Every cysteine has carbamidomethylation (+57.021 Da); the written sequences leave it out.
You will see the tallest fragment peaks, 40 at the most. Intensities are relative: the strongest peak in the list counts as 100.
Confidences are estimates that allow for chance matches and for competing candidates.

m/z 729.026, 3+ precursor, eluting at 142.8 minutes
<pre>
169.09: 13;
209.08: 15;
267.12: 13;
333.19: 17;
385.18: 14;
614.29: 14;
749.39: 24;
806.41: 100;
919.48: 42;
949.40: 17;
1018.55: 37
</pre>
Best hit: WAADAVTSM(+15.99)FAVLGSSELWK
Assignment confidence: strong
PTMs: oxidation on M9
Calculated mass: 2184.0561 Da
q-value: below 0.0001
Precursor neutral mass: 2184.056 Da
Order not fixed by the main ion series: W1-V6, T7-M9, F10-A11, S15-L18, W19-K20
Identified fragments: 333.19 y2 | 614.29 b6 | 749.39 y6 | 806.41 y7 | 919.48 y8 | 949.40 b9 | 1018.55 y9

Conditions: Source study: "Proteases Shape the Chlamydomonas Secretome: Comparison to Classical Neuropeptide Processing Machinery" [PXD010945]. The sample analysed here came from Chlamydomonas reinhardtii. Soluble mating secretome separated by SDS-PAGE, gel slices in-gel digested with trypsin; nanoUPLC C18 reversed-phase, 3-35% acetonitrile gradient, Orbitrap Fusion DDA; Mascot search. Conditions of this sample: material: soluble secretome of mating gametes; extract: SDS-PAGE gel slice, tryptic digest. Protease: trypsin. The data come from Orbitrap Fusion.